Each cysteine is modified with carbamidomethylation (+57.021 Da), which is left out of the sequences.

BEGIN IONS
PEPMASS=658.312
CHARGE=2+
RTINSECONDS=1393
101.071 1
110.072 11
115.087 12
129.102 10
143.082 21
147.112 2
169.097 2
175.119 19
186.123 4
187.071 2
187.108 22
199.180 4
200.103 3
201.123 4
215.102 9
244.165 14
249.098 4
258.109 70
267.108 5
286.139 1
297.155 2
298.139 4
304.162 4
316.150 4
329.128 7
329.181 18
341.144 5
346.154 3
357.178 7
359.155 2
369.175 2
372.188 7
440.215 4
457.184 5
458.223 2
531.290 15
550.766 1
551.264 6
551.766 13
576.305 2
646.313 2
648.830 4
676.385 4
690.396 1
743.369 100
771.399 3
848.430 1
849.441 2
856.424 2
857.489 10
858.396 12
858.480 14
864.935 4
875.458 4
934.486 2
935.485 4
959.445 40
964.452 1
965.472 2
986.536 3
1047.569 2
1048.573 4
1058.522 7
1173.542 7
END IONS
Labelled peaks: 175.119 (y1); 304.162 (y2); 531.290 (y4); 646.313 (y5); 743.369 (y6); 372.188 (y6^2); 858.396 (y7); 959.445 (y8); 1058.522 (y9); 1173.542 (y10); 143.082 (b2); 258.109 (b3); 357.178 (b4); 458.223 (b5); 440.215 (b5-H2O); 115.087 (a2); 329.181 (a4); 187.071 (internal AD); 187.108 (internal DV-CO); 201.123 (internal VT); 215.102 (internal DV); 286.139 (internal ADV); 298.139 (internal DVT-H2O); 316.150 (internal DVT); 341.144 (internal PDQ); 101.071 (imm. Q)
Peptide: AADVTDPDQVER
Assignment confidence: 99%
Modifications: none; Elemental formula: C53H86N16O23; Monoisotopic mass: 1314.6052 Da; Intensity explained: 70%; Protein's organism: Frankia alni; Observed mass: 1314.609 Da; Order not fixed by the main ion series: Q9-V10

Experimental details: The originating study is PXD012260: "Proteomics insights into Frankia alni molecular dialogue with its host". The sample is from Frankia alni ACN14a. Conditions of this sample: strain: ACN14a. The proteins were cleaved with trypsin. Which instrument? Q Exactive.